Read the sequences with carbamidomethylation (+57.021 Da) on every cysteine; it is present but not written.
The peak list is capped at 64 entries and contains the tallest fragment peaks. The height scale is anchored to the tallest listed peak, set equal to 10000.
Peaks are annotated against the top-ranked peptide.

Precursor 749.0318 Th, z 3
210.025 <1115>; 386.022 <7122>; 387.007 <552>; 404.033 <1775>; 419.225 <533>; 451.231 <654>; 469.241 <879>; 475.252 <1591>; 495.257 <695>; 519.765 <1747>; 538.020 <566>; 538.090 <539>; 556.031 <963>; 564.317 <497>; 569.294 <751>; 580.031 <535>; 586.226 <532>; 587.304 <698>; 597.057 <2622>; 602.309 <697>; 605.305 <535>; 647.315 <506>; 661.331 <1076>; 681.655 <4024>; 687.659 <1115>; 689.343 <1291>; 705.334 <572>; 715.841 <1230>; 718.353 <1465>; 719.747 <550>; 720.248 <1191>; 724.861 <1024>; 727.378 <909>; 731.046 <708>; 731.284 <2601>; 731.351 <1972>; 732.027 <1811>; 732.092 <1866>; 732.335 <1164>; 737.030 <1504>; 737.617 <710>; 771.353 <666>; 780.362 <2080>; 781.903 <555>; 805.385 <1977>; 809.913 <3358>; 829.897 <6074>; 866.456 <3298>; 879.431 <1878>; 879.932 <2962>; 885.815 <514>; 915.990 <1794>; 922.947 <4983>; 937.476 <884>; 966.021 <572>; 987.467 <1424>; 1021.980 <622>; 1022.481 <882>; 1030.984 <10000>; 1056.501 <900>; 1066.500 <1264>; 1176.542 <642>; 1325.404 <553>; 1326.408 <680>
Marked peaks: 469.24 = y8++, 519.77 = y9++, 569.29 = b6-H2O, 587.30 = b6, 687.66 = y18+++, 715.84 = y12++, 771.35 = y13-H2O++, 780.36 = y13++, 829.90 = y14++, 879.43 = y15++, 879.93 = y15++ 13C, 922.95 = y16++, 937.48 = y8, 987.47 = y17++, 1021.98 = y18-H2O++, 1022.48 = y18-NH3++, 1030.98 = y18++, 1066.50 = y19++
Match: LASESVVENMFTPVHDDNLK, probability 99%
Elemental formula: C97H153N25O34S; Bond coverage: 10 of 19; Protein: Conserved virulence factor B (cvfB, Q99U93); Residues: 139-158; Taxon: Staphylococcus aureus; Observed mass: 2244.074 Da; Residues whose order the peaks leave open: N9-F11, P13-K20

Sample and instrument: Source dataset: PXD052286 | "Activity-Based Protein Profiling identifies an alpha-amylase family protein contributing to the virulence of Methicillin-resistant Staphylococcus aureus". Biological source: Staphylococcus aureus. Sample details: strain: USA300 JE2; material: cells; medium: tryptic soy agar with 100 mM MgCl2; time: 24 h growth; extract: streptavidin enrichment of probe-labelled proteins. Protease used: trypsin. Fragmentation by CID; spectra measured on LTQ Orbitrap.